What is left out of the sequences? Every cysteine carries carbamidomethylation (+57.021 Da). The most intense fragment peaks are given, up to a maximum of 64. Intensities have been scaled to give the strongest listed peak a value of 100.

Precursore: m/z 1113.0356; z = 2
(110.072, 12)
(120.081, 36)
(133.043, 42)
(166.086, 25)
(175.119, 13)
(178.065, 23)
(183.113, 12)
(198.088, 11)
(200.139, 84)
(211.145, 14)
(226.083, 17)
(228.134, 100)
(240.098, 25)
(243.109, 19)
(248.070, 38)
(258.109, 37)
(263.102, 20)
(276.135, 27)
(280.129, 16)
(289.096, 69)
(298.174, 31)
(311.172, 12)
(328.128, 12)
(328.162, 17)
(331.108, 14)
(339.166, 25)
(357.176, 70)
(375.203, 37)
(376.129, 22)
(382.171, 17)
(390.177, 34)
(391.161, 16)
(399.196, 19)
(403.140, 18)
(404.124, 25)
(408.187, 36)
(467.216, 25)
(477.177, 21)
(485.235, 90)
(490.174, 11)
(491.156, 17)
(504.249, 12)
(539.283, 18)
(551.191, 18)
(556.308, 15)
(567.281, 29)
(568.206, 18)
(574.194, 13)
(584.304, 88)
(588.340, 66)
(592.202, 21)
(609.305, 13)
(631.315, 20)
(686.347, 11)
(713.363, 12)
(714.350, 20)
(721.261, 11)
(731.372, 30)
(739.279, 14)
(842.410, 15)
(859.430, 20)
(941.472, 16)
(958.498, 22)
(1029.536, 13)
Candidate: NIEQVFQVANAAAITSCQNF (0.99)
Elemental formula: C96H149N27O32S
Theoretical neutral mass: 2224.0583 Da
Intensity explained: 71%
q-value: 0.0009
Specificity: one end was not made by the enzyme
Residues the ladder does not order: N1-I2, N10-C17
Fragment assignments:
m/z 228.13: b2
m/z 485.24: b4
m/z 584.30: b5
m/z 200.14: a2
m/z 357.18: b3
m/z 289.10: int CQ
m/z 133.04: imm(C(cam))
m/z 248.07: int SC
m/z 258.11: int EQ
m/z 375.20: int QVF
m/z 120.08: imm(F)
m/z 408.19: y3
m/z 390.18: y3-H2O
m/z 731.37: b6
m/z 567.28: b5-NH3
m/z 276.14: int FQ
m/z 339.17: b3-H2O
m/z 166.09: y1
m/z 240.10: int EQ-H2O
m/z 958.50: b8
m/z 376.13: int SCQ
m/z 477.18: int TSCQ
m/z 859.43: b7
m/z 714.35: b6-NH3
m/z 263.10: y2-NH3
m/z 243.11: int QN
m/z 551.19: y4-NH3
m/z 403.14: int CQN
m/z 328.16: int ANAA
m/z 941.47: b8-NH3
m/z 391.16: y3-NH3
m/z 280.13: y2
m/z 556.31: a5
m/z 842.41: b7-NH3
m/z 1029.54: b9
m/z 713.36: b6-H2O
m/z 490.17: int SCQN

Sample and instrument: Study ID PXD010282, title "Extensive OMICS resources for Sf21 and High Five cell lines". Species listed for the study: Spodoptera frugiperda and Trichoplusia ni. The digesting enzyme was trypsin. Fragment peaks have been charge-reduced to 1+ wherever their charge could be determined.